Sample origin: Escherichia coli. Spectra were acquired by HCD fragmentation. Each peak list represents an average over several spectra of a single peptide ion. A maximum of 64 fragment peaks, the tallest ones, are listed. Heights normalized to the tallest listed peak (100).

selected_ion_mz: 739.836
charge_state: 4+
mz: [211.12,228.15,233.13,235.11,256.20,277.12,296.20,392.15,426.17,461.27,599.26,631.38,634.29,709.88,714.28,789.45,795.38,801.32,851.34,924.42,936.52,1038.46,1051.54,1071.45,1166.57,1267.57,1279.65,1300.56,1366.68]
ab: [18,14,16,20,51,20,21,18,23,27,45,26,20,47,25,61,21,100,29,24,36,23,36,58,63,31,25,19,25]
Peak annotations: 599.26 y(4), 714.28 y(5) +D, 801.32 y(6) +S, 1071.45 y(10), 1267.57 y(12) +PV, 634.29 y(12)++, 228.15 b(2) +AR, 795.38 b(7), 924.42 b(8) +E, 1038.46 b(9) +N, 1300.56 b(11) +FD, 211.12 b(2)-NH3, 277.12 internal FE, 392.15 internal DFE
Proposed peptide: ARPYSGYENFDFEIPVGGGVSDC[+57.0215]YTR - strong, 90%
Elemental formula: C131H186N34O43S
Share of listed intensity explained: 46%
Protein: NADH-quinone oxidoreductase subunit C/D (nuoC, P33599)
Organism: Escherichia coli
Stretches of unproven order: A1-R2, P3-Y7, F10-D11, F12-I14, P15-V16, G17-V20, C23-R26